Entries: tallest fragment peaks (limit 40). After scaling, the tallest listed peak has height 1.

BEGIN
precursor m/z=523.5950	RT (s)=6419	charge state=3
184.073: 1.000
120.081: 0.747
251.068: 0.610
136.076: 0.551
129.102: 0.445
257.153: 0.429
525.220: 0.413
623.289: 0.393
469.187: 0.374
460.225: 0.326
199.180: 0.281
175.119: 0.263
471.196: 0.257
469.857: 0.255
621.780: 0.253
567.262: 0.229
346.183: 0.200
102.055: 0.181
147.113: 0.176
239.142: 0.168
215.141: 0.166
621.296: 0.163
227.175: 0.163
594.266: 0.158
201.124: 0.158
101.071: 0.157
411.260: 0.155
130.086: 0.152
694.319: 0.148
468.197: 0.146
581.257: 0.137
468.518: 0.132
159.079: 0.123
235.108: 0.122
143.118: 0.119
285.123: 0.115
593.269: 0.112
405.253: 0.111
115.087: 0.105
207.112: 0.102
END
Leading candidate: LLIDSFDAAYNGNR, fairly confident
PTMs: none
Monoisotopic mass: 1567.7631 Da
Explained intensity: 30%
Backbone bonds with an ion: 6 of 13
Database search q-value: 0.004
Neutral mass: 1567.763 Da
Peak annotations:
y1: 175.119
y3: 346.183
y4: 460.225
y5: 623.289
y6: 694.319
b2: 227.175
a2: 199.180
immonium F: 120.081
immonium Y: 136.076

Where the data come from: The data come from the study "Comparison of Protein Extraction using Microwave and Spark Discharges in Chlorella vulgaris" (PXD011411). Source species: Chlorella vulgaris. Conditions of this sample: material: whole cells; treatment: spark discharge; extract: pellet; time: directly processed. The digesting enzyme was trypsin. Run on Q Exactive, fragmented with HCD.